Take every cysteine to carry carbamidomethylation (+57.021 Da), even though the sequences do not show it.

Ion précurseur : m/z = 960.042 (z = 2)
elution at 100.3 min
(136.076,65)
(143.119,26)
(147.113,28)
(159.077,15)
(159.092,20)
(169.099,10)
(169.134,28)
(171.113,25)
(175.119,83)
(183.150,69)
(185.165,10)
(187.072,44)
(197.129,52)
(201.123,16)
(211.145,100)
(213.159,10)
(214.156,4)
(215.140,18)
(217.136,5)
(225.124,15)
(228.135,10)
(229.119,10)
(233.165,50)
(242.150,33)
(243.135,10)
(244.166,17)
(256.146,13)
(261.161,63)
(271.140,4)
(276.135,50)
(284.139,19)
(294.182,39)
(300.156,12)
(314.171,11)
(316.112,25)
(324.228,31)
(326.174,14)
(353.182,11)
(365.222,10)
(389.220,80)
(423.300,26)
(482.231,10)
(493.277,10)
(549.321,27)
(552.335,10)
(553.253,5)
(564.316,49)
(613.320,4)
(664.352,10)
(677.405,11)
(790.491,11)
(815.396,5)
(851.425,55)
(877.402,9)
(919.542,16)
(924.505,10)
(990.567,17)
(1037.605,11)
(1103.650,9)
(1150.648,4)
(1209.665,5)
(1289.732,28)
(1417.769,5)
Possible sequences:
#1 IFQLQGELAELIAQAFK	fairly confident, 90%
Elemental formula: C90H143N21O25 | Theoretical neutral mass: 1918.0564 Da | Explained intensity: 31% | Cleavages seen: 14 of 16 | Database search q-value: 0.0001 | Order not fixed by the main ion series: I1-F2, G6-E7
Labelled peaks:
m/z 147.113: y(1)+
m/z 233.165: a(2)+
m/z 261.161: b(2)+
m/z 271.140: int AQA
m/z 294.182: y(2)+
m/z 300.156: int GEL
m/z 314.171: int ELA
m/z 365.222: y(3)+
m/z 389.220: b(3)+
m/z 493.277: y(4)+
m/z 552.335: y(10)++
m/z 564.316: y(5)+
m/z 677.405: y(6)+
m/z 790.491: y(7)+
m/z 919.542: y(8)+
m/z 990.567: y(9)+
m/z 1103.650: y(10)+
m/z 1289.732: y(12)+
m/z 1417.769: y(13)+

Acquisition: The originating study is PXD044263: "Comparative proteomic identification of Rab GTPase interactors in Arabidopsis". The sample was obtained from Arabidopsis thaliana. The sample: strain: Col-0; material: roots; treatment: naphthyl acetic acid; dose: 5 µM; time: 3 days after treatment (17 days growth); medium: 0.3x Murashige and Skoog, 1% sucrose, liquid; extract: anti-GFP co-immunoprecipitation of crosslinked microsomes. The peptides come from proteins digested with trypsin. The peptides were measured on Q Exactive.